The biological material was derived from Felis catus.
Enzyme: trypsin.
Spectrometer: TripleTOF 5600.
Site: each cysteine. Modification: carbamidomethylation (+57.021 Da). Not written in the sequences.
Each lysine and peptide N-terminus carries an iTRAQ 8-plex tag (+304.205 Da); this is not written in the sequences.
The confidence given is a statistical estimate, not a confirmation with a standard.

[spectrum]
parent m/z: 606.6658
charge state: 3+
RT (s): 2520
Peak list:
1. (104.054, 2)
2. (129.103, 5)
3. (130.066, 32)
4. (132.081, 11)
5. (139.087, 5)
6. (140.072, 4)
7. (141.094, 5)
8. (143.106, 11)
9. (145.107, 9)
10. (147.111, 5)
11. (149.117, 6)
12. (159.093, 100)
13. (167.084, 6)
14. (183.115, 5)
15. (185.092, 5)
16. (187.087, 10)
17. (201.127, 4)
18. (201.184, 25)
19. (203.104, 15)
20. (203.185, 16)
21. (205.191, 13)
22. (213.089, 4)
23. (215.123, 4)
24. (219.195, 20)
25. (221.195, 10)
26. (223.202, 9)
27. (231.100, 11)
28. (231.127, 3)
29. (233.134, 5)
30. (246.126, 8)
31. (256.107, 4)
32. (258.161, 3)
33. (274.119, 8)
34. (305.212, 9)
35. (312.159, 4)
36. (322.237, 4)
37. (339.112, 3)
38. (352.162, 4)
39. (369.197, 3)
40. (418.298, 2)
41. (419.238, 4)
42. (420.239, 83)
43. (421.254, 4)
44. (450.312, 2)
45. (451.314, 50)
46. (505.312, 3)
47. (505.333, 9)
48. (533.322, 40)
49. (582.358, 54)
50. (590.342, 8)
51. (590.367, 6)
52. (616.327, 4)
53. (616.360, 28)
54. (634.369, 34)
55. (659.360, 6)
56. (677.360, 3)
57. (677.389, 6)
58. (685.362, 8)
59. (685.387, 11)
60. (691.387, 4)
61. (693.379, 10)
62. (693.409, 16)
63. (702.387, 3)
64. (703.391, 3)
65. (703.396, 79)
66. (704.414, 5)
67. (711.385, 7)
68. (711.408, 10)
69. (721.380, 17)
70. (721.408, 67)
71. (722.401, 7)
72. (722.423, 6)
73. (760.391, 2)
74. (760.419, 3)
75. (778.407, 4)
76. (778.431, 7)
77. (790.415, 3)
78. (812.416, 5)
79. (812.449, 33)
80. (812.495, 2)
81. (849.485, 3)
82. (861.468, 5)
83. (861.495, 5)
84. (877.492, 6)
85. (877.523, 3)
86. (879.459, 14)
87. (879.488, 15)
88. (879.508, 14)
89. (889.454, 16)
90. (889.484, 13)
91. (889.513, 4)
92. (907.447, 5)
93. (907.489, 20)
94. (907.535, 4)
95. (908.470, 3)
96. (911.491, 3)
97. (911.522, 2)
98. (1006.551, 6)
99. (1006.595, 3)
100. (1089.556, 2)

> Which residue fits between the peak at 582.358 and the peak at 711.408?
Gap of 129.050 observed, consistent with residue mass 129.043 for glutamate (E).

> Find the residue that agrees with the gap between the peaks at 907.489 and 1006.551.
The spacing of 99.062 matches valine (V), whose residue mass is 99.068.

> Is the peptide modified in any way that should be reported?
None.

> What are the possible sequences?
DLTSWVTEMK (0.99)

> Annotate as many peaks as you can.
104.054 [Imm-M], 159.093 [Imm-W], 246.126 [int SW-28], 256.107 [int SW-18], 274.119 [int SW], 305.212 [tag ion], 420.239 [b1], 451.314 [y1], 505.333 [a2], 533.322 [b2], 582.358 [y2], 616.360 [b3-18], 634.369 [b3], 693.379 [y3-18], 693.409 [a4], 703.391 [b4-18], 711.408 [y3], 721.408 [b4], 812.449 [y4], 879.488 [a5], 889.484 [b5-18], 907.489 [b5], 911.522 [y5], 1006.551 [b6]

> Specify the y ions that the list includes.
y1, y2, y3, y4 and y5.

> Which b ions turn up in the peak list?
b1, b2, b3, b4, b5 and b6.